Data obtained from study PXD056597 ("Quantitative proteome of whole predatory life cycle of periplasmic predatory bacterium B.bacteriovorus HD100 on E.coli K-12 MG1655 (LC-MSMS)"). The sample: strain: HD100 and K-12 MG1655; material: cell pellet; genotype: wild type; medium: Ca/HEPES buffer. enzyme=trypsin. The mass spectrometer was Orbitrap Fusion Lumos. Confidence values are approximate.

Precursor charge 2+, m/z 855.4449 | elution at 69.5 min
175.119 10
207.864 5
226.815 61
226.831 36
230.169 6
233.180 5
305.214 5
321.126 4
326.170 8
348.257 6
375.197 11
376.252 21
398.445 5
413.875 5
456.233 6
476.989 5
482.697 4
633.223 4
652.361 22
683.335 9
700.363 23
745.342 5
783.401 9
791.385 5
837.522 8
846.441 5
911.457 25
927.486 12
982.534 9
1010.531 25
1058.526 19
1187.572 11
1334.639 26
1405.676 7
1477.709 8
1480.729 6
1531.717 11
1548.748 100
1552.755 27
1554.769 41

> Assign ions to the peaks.
175.119 (y1 +R), 375.197 (y3 +AE), 700.363 (y6 +PVE), 927.486 (y9 +AGV), 1058.526 (y10 +M), 1187.572 (y11 +E), 1334.639 (y12 +F), 376.252 (b1 +[TMTpro]-A), 652.361 (b3 +FE), 783.401 (b4 +M), 911.457 (b6 +AG), 1010.531 (b7 +V), 683.335 (y6-NH3), 348.257 (a1), 982.534 (a7), 846.441 (precursor-H2O^2), 326.170 (PVE internal), 305.214 (whole tag)

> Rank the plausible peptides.
[TMTpro]-AFEMAGVPVEAER (prob. 99%)

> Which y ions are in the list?
y1, y3, y6, y9, y10, y11 and y12.

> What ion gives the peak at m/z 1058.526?
The peak at m/z 1058.526 is y10: the last 10 residues (MAGVPVEAER), charge 1+.

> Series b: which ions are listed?
b1, b3, b4, b6 and b7.

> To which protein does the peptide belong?
Tetratricopeptide repeat protein (Bd3409, Q6MHX5), residues 674 to 686.